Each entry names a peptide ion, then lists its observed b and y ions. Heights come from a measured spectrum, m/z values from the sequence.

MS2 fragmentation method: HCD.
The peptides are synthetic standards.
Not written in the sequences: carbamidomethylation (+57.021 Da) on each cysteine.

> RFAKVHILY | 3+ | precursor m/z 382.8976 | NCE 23
m/z=182.081, rel=46, ann=y_1
m/z=295.165, rel=9, ann=y_2
m/z=370.222, rel=33, ann=b_6++
m/z=375.214, rel=2, ann=b_3
m/z=426.764, rel=100, ann=b_7++
m/z=483.306, rel=94, ann=b_8++

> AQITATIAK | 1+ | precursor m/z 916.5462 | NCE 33
m/z=147.113, rel=9, ann=y_1
m/z=200.103, rel=100, ann=b_2
m/z=218.150, rel=24, ann=y_2
m/z=313.187, rel=51, ann=b_3
m/z=331.234, rel=22, ann=y_3
m/z=414.235, rel=25, ann=b_4
m/z=432.282, rel=51, ann=y_4
m/z=485.272, rel=18, ann=b_5
m/z=503.319, rel=24, ann=y_5
m/z=586.320, rel=24, ann=b_6
m/z=604.366, rel=33, ann=y_6

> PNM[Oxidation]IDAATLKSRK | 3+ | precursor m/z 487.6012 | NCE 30
m/z=147.113, rel=24, ann=y_1
m/z=212.103, rel=38, ann=b_2
m/z=259.674, rel=10, ann=y_4++
m/z=303.214, rel=4, ann=y_2
m/z=316.216, rel=12, ann=y_5++
m/z=359.138, rel=17, ann=b_3
m/z=366.740, rel=17, ann=y_6++
m/z=390.246, rel=48, ann=y_3
m/z=402.259, rel=12, ann=y_7++
m/z=437.777, rel=39, ann=y_8++
m/z=472.222, rel=11, ann=b_4
m/z=495.291, rel=50, ann=y_9++
m/z=518.341, rel=63, ann=y_4
m/z=551.833, rel=36, ann=y_10++
m/z=587.249, rel=21, ann=b_5
m/z=625.350, rel=50, ann=y_11++
m/z=631.425, rel=30, ann=y_5
m/z=658.286, rel=12, ann=b_6
m/z=682.372, rel=100, ann=y_12++
m/z=729.324, rel=10, ann=b_7
m/z=732.473, rel=31, ann=y_6
m/z=803.510, rel=12, ann=y_7
m/z=830.371, rel=5, ann=b_8
m/z=874.547, rel=7, ann=y_8
m/z=989.574, rel=19, ann=y_9
m/z=1102.658, rel=8, ann=y_10

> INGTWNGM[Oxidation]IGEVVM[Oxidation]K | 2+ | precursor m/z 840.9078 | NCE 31
m/z=147.113, rel=23, ann=y_1
m/z=228.134, rel=44, ann=b_2
m/z=285.156, rel=35, ann=b_3
m/z=294.148, rel=100, ann=y_2
m/z=386.203, rel=19, ann=b_4
m/z=393.217, rel=77, ann=y_3
m/z=492.285, rel=47, ann=y_4
m/z=555.270, rel=9, ann=y_10++
m/z=572.283, rel=4, ann=b_5
m/z=621.328, rel=14, ann=y_5
m/z=648.310, rel=8, ann=y_11++
m/z=678.349, rel=85, ann=y_6
m/z=686.326, rel=8, ann=b_6
m/z=698.834, rel=2, ann=y_12++
m/z=784.366, rel=4, ann=y_14++
m/z=791.433, rel=42, ann=y_7
m/z=890.383, rel=5, ann=b_8
m/z=938.469, rel=17, ann=y_8
m/z=995.490, rel=62, ann=y_9
m/z=1003.467, rel=4, ann=b_9
m/z=1109.533, rel=58, ann=y_10
m/z=1189.531, rel=6, ann=b_11
m/z=1288.599, rel=3, ann=b_12
m/z=1295.612, rel=30, ann=y_11
m/z=1396.660, rel=6, ann=y_12
m/z=1453.681, rel=11, ann=y_13

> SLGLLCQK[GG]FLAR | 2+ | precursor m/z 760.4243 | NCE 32
m/z=175.119, rel=18, ann=y_1
m/z=201.123, rel=21, ann=b_2
m/z=246.156, rel=14, ann=y_2
m/z=258.145, rel=48, ann=b_3
m/z=359.240, rel=9, ann=y_3
m/z=371.229, rel=19, ann=b_4
m/z=484.313, rel=5, ann=b_5
m/z=506.309, rel=18, ann=y_4
m/z=518.771, rel=12, ann=y_7++
m/z=575.313, rel=10, ann=y_8++
m/z=631.856, rel=5, ann=y_9++
m/z=660.366, rel=14, ann=y_10++
m/z=748.446, rel=19, ann=y_5
m/z=876.505, rel=30, ann=y_6
m/z=1036.536, rel=100, ann=y_7
m/z=1149.620, rel=58, ann=y_8
m/z=1262.704, rel=7, ann=y_9
m/z=1319.725, rel=24, ann=y_10